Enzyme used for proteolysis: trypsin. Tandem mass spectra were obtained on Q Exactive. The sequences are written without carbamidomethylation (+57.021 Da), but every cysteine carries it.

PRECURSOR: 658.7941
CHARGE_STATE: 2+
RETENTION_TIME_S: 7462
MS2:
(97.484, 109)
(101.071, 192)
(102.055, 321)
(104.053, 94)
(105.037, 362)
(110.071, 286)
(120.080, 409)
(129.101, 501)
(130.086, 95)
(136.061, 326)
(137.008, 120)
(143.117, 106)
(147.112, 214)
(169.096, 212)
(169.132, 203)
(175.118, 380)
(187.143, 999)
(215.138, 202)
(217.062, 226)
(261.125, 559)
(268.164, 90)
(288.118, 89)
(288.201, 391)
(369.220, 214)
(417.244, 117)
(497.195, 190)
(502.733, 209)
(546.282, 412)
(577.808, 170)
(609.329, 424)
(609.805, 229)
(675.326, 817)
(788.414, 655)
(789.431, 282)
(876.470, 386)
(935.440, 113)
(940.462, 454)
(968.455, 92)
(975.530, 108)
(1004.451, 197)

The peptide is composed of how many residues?
The peptide has 10 residues.

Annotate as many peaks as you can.
ion	m/z
E immonium	102.055
M immonium	104.053
y1	175.118
a2	187.143
b2	215.138
y2	288.201
y3	417.244
y8-H3PO4^2	502.733
y4	546.282
precursor-H3PO4^2	609.805
y5	675.326
y6	788.414
y7	935.440
y8-H3PO4	1004.451

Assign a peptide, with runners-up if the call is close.
TLS(+79.97)M(+15.99)IEEEIR
Confidence in the match: near certain

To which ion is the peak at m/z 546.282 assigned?
m/z 546.282: y4, the last 4 residues (EEIR), charge 1+.